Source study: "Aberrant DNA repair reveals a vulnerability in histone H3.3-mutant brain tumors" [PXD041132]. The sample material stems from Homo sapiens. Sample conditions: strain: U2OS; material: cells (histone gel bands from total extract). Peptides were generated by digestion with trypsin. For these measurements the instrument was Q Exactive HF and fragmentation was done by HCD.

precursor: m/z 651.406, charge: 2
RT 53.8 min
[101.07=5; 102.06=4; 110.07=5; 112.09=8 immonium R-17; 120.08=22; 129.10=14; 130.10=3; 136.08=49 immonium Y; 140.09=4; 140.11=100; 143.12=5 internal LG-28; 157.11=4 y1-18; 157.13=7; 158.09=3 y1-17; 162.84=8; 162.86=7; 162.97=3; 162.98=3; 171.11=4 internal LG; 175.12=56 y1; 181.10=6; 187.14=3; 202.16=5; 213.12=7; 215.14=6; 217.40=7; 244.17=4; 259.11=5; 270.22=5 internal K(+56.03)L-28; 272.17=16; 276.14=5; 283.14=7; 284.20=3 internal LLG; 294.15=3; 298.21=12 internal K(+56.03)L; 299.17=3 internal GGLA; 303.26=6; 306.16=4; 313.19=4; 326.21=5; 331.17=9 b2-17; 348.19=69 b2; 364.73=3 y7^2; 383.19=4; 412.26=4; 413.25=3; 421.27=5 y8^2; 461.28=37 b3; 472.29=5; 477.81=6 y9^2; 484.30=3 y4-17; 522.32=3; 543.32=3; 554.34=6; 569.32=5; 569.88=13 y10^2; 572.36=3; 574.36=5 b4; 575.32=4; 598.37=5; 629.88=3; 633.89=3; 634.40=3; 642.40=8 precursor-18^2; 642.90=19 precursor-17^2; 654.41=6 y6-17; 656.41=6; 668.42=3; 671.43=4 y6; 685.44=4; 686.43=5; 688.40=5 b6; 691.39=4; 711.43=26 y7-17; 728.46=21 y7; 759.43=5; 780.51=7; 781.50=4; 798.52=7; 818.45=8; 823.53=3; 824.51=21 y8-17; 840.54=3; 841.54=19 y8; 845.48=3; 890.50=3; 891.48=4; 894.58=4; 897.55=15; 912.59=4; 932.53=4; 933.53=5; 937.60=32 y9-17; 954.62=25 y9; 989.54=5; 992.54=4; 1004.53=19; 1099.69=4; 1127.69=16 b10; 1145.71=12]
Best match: YK(+56.03)LLGGLAVRR
Probability correct: 90%
Mods: propionylation on K2; Monoisotopic mass: 1300.7979 Da; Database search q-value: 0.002; Observed mass: 1300.797 Da; Order not shown by the fragments: L7-R10